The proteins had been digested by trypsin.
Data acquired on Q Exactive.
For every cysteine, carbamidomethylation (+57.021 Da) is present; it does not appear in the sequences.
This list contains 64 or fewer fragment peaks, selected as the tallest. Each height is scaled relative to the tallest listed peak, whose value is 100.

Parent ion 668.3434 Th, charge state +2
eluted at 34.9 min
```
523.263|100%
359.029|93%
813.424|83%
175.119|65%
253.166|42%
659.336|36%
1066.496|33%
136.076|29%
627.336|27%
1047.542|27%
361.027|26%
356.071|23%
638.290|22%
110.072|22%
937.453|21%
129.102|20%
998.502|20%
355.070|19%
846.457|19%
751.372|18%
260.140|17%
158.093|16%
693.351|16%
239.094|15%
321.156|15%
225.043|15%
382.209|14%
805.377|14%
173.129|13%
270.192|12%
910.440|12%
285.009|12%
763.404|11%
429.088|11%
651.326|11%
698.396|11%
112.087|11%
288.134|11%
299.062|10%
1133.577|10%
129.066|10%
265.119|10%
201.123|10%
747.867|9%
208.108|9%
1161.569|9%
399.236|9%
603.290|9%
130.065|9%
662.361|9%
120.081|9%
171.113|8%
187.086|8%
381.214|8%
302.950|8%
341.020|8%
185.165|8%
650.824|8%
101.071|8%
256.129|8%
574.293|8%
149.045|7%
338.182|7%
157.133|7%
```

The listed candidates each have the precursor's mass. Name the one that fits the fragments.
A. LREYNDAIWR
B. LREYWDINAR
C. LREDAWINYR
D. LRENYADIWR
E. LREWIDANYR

E: LREWIDANYR.

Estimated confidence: 0.99
Annotated peaks: 523.263 = y4, 813.424 = b6, 175.119 = y1, 253.166 = b2-NH3, 659.336 = precursor-H2O^2+, 1066.496 = y8, 136.076 = imm. Y, 638.290 = y5, 937.453 = y7, 998.502 = b8, 751.372 = y6, 158.093 = y1-NH3, 321.156 = y2-NH3, 382.209 = b3-NH3, 270.192 = b2, 698.396 = b5, 112.087 = imm. R-NH3, 1133.577 = a9, 1161.569 = b9, 399.236 = b3, 603.290 = y9-NH3^2+, 338.182 = y2